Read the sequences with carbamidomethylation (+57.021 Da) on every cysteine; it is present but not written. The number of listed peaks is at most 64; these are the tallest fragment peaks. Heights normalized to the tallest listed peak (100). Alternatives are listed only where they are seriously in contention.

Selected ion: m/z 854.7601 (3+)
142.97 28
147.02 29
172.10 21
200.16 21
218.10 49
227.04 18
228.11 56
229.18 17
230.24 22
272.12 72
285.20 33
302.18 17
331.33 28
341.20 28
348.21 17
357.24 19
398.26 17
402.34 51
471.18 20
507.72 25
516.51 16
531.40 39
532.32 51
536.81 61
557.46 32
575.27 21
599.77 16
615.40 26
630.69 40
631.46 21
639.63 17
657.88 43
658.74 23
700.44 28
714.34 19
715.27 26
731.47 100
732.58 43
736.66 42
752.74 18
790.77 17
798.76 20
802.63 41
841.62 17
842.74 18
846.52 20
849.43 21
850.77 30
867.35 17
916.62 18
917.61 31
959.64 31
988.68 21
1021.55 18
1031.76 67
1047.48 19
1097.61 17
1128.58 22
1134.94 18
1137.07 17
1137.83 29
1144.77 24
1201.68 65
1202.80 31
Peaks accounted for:
218.10: y2
331.33: y3
402.34: y4
531.40: y5
731.47: y7
802.63: y8
917.61: y9
1031.76: y10
516.51: y10^2+
1144.77: y11
1201.68: y12
657.88: y13^2+
715.27: y14^2+
1137.07: y22^2+
575.27: b6
1021.55: b10
916.62: b18^2+
200.16: y2-18
732.58: y7 isotope
Interpretation: ASMPGMMDTVLNLGLNDATVEALAK
Estimated probability: 99%
Also possible: -
Modified residues: none
Formula: C108H184N28O37S3
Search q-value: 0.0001
Neutral mass: 2561.258 Da
Stretches of unproven order: A1-M3, P4-M6, M7-V10, T19-V20, A24-K25

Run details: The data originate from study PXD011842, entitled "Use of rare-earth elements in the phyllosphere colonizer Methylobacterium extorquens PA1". The biological source of the sample is Methylorubrum extorquens PA1. The sample: strain: PA1; material: bacterial cells. Peptides were generated by digestion with trypsin. The peptide ions were fragmented by HCD; the mass spectrometer was Orbitrap Fusion. Fragment tolerance: 0.5 m/z.